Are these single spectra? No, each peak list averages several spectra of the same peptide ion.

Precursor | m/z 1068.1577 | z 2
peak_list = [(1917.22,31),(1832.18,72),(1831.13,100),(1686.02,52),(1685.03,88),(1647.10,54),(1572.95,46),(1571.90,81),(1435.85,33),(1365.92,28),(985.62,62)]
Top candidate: [+304.2054]-ANPLATILSAAMLLK[+304.2054] (prob. 0.90)
Mods: an iTRAQ 8-plex tag on the N-terminus and an iTRAQ 8-plex tag on K15
Molecular formula: C83[13C]14H171N23[15N]2O25S
Theoretical neutral mass: 2134.3009 Da
Intensity explained: 56%
Bond coverage: 4 of 14
Residues the ladder does not order: A1-L4, A5-I7, L8-L13
Interpreted peaks:
* 985.62 = b7
* 1435.85 = y11
* 1571.90 = b13
* 1572.95 = b13 iso1
* 1685.03 = b14
* 1686.02 = b14 iso1

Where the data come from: Sample species: Arabidopsis thaliana. Fragmentation used: CID. Fragments were measured at unit resolution, so match them within 0.5 m/z.